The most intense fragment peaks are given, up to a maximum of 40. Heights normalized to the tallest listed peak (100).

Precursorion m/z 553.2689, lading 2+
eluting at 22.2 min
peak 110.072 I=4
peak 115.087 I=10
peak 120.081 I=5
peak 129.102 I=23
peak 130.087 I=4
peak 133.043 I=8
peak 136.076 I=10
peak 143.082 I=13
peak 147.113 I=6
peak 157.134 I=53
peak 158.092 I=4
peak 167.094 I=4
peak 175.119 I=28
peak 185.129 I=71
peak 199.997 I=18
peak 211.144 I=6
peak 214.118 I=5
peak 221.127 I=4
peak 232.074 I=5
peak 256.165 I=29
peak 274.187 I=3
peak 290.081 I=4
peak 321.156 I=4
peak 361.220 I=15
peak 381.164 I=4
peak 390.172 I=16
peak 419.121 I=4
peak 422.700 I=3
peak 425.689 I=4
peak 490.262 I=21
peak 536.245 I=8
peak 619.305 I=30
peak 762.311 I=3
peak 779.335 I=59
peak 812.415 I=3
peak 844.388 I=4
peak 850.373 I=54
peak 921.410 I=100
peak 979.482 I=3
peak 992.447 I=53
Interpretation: IAAAC[+57.0215]EESVR (firm)
Chemical formula: C44H76N14O17S; Mass error: -0.1 ppm; Intensity explained: 85%; Bonds covered: 9 of 9; Species: Tenebrio molitor; Measured neutral mass: 1104.523 Da
Fragment ions:
- internal AA-CO, 115.09
- imm C(cam), 133.04
- internal AA, 143.08
- a_2, 157.13
- y_1-NH3, 158.09
- y_1, 175.12
- b_2, 185.13
- internal AAA, 214.12
- internal AC[+57.0215], 232.07
- b_3, 256.17
- y_2, 274.19
- internal C[+57.0215]E, 290.08
- y_3, 361.22
- y_6-H2O++, 381.16
- y_6++, 390.17
- internal C[+57.0215]EE, 419.12
- y_7++, 425.69
- y_4, 490.26
- y_5, 619.31
- y_6-NH3, 762.31
- y_6, 779.34
- y_7, 850.37
- y_8, 921.41
- y_9, 992.45

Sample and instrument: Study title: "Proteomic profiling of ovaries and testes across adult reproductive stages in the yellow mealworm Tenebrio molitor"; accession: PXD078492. Sampled organism(s): Tenebrio molitor. The study profiles the proteomes of adult yellow mealworm gonads to follow reproductive ageing. Ovaries and testes were taken from one eclosion cohort at 1, 20 and 50 days after eclosion: newly emerged adults, peak oviposition and post-peak. Conditions of this sample: material: ovary; time: 1 days post-eclosion. The peptides come from proteins digested with trypsin. The instrument was Q Exactive HF, and the fragmentation method was HCD.